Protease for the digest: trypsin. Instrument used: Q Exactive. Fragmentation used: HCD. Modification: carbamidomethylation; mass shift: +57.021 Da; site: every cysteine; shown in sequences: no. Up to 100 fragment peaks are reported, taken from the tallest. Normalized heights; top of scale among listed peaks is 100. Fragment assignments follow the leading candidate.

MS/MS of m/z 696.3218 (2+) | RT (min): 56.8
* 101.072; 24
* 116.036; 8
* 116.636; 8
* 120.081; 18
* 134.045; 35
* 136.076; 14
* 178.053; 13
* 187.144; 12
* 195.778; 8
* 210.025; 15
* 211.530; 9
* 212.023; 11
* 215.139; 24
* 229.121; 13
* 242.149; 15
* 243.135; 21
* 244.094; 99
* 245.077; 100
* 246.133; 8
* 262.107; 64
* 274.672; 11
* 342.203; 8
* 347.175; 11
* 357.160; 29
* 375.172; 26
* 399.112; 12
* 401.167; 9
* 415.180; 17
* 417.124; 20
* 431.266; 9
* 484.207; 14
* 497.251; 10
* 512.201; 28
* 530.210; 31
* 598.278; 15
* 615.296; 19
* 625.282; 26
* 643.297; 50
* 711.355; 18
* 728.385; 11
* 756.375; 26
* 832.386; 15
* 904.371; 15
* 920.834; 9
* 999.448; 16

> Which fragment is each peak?
245.077 [y2-NH3], 244.094 [y2-H2O], 262.107 [y2], 643.297 [b6], 134.045 [y1], 530.210 [b5], 357.160 [int ICT-H2O], 512.201 [b5-H2O], 625.282 [b6-H2O], 375.172 [int ICT], 756.375 [b7], 101.072 [Q immonium], 215.139 [a2], 243.135 [b2], 417.124 [int EGDD], 615.296 [a6], 415.180 [b4], 999.448 [b9-H2O], 242.149 [int IQ], 229.121 [int DL], 728.385 [a7], 401.167 [int GDDL], 342.203 [int DLI], 116.036 [y1-H2O]

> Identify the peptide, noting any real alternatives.
LEGDDLICTIQD 99%

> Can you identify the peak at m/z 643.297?
The ion at m/z 643.297 is b6, corresponding to the first 6 residues (LEGDDL), charge 1+.